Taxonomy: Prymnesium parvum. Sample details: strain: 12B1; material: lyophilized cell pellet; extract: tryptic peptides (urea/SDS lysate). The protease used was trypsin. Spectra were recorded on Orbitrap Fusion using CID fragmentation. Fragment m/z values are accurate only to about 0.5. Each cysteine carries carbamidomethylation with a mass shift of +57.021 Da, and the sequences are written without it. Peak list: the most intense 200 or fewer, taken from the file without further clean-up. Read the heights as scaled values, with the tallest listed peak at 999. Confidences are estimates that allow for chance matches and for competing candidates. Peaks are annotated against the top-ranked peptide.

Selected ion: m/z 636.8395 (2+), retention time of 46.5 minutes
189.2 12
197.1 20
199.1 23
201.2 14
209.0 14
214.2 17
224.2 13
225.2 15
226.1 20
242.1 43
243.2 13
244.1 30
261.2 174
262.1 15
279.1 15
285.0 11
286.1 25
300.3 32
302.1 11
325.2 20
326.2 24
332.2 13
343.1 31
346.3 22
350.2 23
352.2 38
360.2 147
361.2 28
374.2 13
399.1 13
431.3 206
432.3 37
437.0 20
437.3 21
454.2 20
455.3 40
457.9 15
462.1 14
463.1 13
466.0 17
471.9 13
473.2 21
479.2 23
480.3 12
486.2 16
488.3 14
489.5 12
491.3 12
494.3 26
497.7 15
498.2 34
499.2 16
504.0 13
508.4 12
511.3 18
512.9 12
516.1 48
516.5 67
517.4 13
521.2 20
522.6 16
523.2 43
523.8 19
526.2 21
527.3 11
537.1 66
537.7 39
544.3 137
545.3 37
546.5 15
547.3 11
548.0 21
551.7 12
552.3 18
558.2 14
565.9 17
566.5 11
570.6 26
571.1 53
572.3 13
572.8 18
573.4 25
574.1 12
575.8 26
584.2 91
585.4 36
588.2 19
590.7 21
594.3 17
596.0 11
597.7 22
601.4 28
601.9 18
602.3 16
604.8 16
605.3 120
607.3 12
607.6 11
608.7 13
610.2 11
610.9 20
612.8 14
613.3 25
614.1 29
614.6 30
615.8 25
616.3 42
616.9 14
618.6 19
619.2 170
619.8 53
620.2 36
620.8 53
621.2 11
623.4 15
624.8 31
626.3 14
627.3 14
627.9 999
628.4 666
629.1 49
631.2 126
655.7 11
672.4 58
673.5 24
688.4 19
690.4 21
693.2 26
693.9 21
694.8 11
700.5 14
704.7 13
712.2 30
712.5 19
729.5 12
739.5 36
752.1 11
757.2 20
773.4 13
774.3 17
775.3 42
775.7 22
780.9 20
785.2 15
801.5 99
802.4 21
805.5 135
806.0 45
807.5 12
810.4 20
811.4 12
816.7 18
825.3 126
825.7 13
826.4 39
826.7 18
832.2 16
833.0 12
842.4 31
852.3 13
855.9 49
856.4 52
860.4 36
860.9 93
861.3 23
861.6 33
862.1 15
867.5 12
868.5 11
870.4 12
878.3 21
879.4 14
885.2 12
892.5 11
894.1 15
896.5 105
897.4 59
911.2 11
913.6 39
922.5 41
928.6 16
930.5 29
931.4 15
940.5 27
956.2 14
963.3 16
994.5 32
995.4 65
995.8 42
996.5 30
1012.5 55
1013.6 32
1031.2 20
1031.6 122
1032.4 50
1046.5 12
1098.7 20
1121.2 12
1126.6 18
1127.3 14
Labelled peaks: 261.2: y2, 360.2: y3, 431.3: y4, 544.3: y5, 672.4: y6, 801.5: y7, 930.5: y8, 1031.6: y9, 242.1: b2, 842.4: b7, 1012.5: b9, 325.2: b3-18, 326.2: b3-17, 454.2: b4-18, 455.3: b4-17, 584.2: b5-17, 825.3: b7-17, 896.5: b8-17, 994.5: b9-18, 627.9: precursor-18^2+, 361.2: y3 13C, 432.3: y4 13C, 545.3: y5 13C, 585.4: b5-17 13C, 673.5: y6 13C, 802.4: y7 13C, 897.4: b8-17 13C, 931.4: y8 13C, 1032.4: y9 13C
Candidate: QLTEEQIAVNK
Confidence: 99%
Molecular formula: C54H93N15O20; Share of listed intensity explained: 37%; Backbone bonds with an ion: 8 of 10; Protein: Carbonic anhydrase (AB1Y20_000995, A0AB34K6G2); Precursor neutral mass: 1271.664 Da